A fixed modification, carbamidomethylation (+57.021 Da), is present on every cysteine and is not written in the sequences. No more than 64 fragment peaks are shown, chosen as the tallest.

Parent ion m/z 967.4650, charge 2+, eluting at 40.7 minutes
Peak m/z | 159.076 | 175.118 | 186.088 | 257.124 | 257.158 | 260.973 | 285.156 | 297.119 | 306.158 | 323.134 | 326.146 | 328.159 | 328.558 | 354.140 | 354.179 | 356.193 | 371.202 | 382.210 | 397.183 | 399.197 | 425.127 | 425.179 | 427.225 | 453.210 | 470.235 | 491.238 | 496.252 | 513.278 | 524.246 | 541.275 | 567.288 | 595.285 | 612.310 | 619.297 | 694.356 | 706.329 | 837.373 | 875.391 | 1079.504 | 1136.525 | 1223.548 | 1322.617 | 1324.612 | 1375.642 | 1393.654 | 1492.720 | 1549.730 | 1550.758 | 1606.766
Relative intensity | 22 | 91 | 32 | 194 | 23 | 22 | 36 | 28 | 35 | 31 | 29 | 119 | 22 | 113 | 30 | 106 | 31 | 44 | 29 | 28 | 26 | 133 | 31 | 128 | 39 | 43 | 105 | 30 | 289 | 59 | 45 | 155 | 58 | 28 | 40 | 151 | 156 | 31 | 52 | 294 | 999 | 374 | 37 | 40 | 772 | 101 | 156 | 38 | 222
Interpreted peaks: y1 at 175.118, y2 at 306.158, y4 at 491.238, y5 at 619.297, y6 at 706.329, y7 at 837.373, y9 at 1079.504, y10 at 1136.525, y11 at 1223.548, y12 at 1322.617, y13 at 1393.654, y14 at 1492.720, y15 at 1549.730, y16 at 1606.766, b3 at 257.124, b4 at 328.159, b7 at 541.275, b8 at 612.310, y13-H2O at 1375.642, b6-NH3 at 425.179, b7-NH3 at 524.246, b8-NH3 at 595.285, b9-NH3 at 694.356, a7 at 513.278, int. AN at 186.088, int. AGGV at 285.156
Putative peptide: AANAGGVAVSGLEMSQNAMR, very strong
Chemical formula: C77H132N26O28S2
Bonds covered: 15 of 19
From protein: glutamate dehydrogenase (NADP(+)) (TGGT1_293180, S7VXB8)
Location: 500-519
Protein's organism: Toxoplasma gondii
Precursor neutral mass: 1932.915 Da
Order taken from the database: A1-N3, L12-E13, N17-A18

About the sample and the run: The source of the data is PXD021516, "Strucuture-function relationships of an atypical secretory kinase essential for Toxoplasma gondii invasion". Taxonomy: Toxoplasma gondii GT1. RON4 immunoprecipitate run into SDS-PAGE gel, in-gel trypsin digestion, nanoLC (Easy nLC 1000, C18) on Q Exactive Plus Orbitrap. Proteolytic enzyme: trypsin. Data acquired on Q Exactive Plus.